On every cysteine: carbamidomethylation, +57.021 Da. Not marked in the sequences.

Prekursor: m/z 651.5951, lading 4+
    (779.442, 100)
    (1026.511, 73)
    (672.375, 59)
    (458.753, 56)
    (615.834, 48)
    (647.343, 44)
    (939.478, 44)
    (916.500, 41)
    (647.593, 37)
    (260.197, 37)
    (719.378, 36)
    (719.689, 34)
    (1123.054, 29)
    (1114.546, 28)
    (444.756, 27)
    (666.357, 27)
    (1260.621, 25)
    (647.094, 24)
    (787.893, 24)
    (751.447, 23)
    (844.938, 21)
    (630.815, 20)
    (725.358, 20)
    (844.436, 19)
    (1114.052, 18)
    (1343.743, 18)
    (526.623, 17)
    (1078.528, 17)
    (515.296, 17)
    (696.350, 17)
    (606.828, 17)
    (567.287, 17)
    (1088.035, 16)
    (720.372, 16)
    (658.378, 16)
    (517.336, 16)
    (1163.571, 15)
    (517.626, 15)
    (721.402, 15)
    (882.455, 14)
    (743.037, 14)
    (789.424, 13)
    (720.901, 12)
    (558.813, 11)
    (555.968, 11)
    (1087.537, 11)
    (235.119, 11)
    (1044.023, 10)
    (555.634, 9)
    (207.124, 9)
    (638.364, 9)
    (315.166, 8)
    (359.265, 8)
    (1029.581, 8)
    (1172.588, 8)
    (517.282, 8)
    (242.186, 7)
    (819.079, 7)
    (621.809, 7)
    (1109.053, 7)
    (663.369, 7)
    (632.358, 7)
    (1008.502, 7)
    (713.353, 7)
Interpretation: [Gln->pyro-Glu]-QELGRVIHLSNLPHSGYSDSAVLK (confident)
Modifications: cyclisation to pyroglutamate on the N-terminus | Precursor error: +0.4 ppm | Bond coverage: 17 of 23 | Taxon: Homo sapiens | Precursor neutral mass: 2602.351 Da
Assignments: internal PH-CO at 207.124; internal PH at 235.119; y2-H2O at 242.186; y2 at 260.197; internal LSN at 315.166; y3 at 359.265; b8++ at 458.753; b9++ at 515.296; y5 at 517.336; b14+++ at 526.623; b15+++ at 555.634; b15+++ isotope at 555.968; b10++ at 558.813; b5 at 567.287; b11-H2O++ at 606.828; b11++ at 615.834; y12-H2O++ at 621.809; y12++ at 630.815; y6 at 632.358; a6 at 638.364; precursor-H2O++++ at 647.094; precursor-NH3++++ at 647.343; precursor-NH3++++ isotope at 647.593; b12-H2O++ at 663.369; b6 at 666.357; b12++ at 672.375; b19+++ at 696.350; b13++ at 720.901; b13++ isotope at 721.402; b20+++ at 725.358; a7 at 751.447; b7 at 779.442; y15++ at 787.893; b14++ at 789.424; y16++ at 844.436; y16++ isotope at 844.938; y8 at 882.455; b8 at 916.500; y9 at 939.478; y10-H2O at 1008.502; y10 at 1026.511; b9 at 1029.581; b19++ at 1044.023; b20-H2O++ at 1078.528; b20++ at 1087.537; b20++ isotope at 1088.035; b21-H2O++ at 1114.052; b21-NH3++ at 1114.546; b21++ at 1123.054; y11 at 1163.571; b22++ at 1172.588; y12 at 1260.621; b12 at 1343.743

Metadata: Sample species: Homo sapiens. Conditions of this sample: strain: U2OS; treatment: hydroxyurea; time: 24 h; extract: His10-SUMO-2 conjugate purification (denaturing). Proteolytic enzyme: trypsin. Fragment ions were generated by HCD.